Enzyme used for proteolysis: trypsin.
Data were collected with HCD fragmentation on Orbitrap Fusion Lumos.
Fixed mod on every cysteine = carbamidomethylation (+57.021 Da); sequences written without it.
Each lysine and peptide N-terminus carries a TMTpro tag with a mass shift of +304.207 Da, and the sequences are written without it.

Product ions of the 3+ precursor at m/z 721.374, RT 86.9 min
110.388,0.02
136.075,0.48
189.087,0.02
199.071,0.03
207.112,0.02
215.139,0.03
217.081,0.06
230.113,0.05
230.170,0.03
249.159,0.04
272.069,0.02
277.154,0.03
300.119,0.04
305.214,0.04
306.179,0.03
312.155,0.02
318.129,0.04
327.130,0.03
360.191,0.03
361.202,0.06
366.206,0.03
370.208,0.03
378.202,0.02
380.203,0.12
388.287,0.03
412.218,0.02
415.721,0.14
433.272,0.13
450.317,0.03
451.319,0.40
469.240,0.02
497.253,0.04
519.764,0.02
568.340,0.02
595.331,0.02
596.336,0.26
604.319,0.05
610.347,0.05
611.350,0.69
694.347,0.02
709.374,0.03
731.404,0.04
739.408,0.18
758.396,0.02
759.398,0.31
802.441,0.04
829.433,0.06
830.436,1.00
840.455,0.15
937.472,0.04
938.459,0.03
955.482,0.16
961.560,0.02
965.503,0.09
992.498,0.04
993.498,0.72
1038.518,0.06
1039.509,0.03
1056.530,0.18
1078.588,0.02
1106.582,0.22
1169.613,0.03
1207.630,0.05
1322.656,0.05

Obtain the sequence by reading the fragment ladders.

The precursor at m/z 721.374 with charge 3+ has a neutral mass of 2161.100 Da.

From a start of water plus a proton (19.018), the y ions read from the C-terminal end:
y1 451.319: +432.301 = K(+304.21)
y2 611.350: +160.031 = C(+57.02)
y3 739.408: +128.058 = Q
y4 840.455: +101.047 = T
y5 955.482: +115.027 = D
y6 1056.530: +101.048 = T
y7 1169.613: +113.083 = L/I
Between the last y ion and the whole peptide (MH+): 992.49 = a gap, left open

From the N-terminus, the b series, with one proton (1.007) as its origin:
b1 433.272: +432.265 = Q with the terminal +304.21
b2 596.336: +163.064 = Y
b3 759.398: +163.062 = Y
b4 830.436: +71.038 = A
b5 993.498: +163.062 = Y
b6 1106.582: +113.084 = L/I
b7 1207.630: +101.048 = T
b8 1322.656: +115.026 = D

Spectrum assigned to QYYAYLTDTQCK (calc. 2161.101 Da). The masses do not tell L from I, so that choice is not read from the ladders.

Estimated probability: 99%
Peak identities: 451.319 y1, 611.350 y2, 306.179 y2++, 739.408 y3, 370.208 y3++, 840.455 y4, 955.482 y5, 1056.530 y6, 1169.613 y7, 433.272 b1, 596.336 b2, 759.398 b3, 830.436 b4, 993.498 b5, 1106.582 b6, 1207.630 b7, 1322.656 b8, 412.218 y4-NH3++, 937.472 y5-H2O, 938.459 y5-NH3, 469.240 y5-H2O++, 1038.518 y6-H2O, 1039.509 y6-NH3, 519.764 y6-H2O++, 568.340 a2, 731.404 a3, 802.441 a4, 965.503 a5, 1078.588 a6, 189.087 internal TD-CO, 199.071 internal TD-H2O, 215.139 internal LT, 217.081 internal TD, 230.113 internal TQ, 249.159 internal YL-CO, 277.154 internal YL, 300.119 internal TDT-H2O, 318.129 internal TDT, 360.191 internal YLT-H2O, 378.202 internal YLT, 136.075 immonium Y, 305.214 cleaved tag